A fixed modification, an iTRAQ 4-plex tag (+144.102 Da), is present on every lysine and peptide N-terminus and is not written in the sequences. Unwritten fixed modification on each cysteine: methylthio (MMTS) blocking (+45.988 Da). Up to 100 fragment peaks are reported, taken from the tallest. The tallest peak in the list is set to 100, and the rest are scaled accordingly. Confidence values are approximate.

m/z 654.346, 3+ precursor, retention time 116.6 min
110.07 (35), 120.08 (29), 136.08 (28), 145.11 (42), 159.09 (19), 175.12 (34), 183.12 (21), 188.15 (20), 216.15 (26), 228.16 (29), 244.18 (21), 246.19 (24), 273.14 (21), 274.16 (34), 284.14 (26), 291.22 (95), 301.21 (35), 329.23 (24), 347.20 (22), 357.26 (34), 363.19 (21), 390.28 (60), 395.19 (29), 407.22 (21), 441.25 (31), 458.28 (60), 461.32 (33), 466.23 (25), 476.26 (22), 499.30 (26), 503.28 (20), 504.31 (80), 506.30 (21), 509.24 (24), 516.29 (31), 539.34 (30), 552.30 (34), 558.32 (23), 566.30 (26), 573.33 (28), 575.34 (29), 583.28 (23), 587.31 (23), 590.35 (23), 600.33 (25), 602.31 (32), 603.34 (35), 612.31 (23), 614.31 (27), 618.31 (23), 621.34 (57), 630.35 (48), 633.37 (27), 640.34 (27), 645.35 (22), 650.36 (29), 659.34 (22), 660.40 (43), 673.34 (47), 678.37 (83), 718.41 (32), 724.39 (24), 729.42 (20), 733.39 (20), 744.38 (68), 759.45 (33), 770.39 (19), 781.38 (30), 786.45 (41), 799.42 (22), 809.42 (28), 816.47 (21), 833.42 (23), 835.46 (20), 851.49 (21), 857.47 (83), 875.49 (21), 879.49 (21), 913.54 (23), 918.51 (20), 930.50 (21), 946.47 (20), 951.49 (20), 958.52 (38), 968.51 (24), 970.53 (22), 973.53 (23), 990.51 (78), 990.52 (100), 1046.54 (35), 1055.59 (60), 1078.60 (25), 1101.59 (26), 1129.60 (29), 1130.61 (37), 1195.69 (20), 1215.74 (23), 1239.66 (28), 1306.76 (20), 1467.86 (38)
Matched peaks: 136.08 is imm(Y), 145.11 is whole tag, 175.12 is y1, 329.23 is b2, 458.28 is b3, 573.33 is y5, 621.34 is b4, 630.35 is y6, 650.36 is a5, 678.37 is b5, 729.42 is y7, 786.45 is y8, 857.47 is y9, 958.52 is y10, 1055.59 is y11
Match: ALEYGMPPTAGVGLGIDR
Reliability: confident
Other contenders: none
Chemical formula: C84[13C]3H141N22[15N]O26S
Calculated monoisotopic mass: 1960.0210 Da
Share of listed intensity explained: 21%
Protein: Lysine--tRNA ligase (lysS, A0A2W1K6D1)
Protein positions: 454-471
Taxon: Acidithiobacillus ferrooxidans
Precursor neutral mass: 1960.016 Da

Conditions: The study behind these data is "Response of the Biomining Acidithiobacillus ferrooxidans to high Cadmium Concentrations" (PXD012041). Taxonomy: Acidithiobacillus ferrooxidans ATCC 53993. Sample conditions: strain: ATCC 53993; material: cells; itraq mix: control (114), adapted to 100 mM CdSO4 (115), 60 min shock in 75 mM CdSO4 (116). Digestion: trypsin. Source instrument: TripleTOF 5600.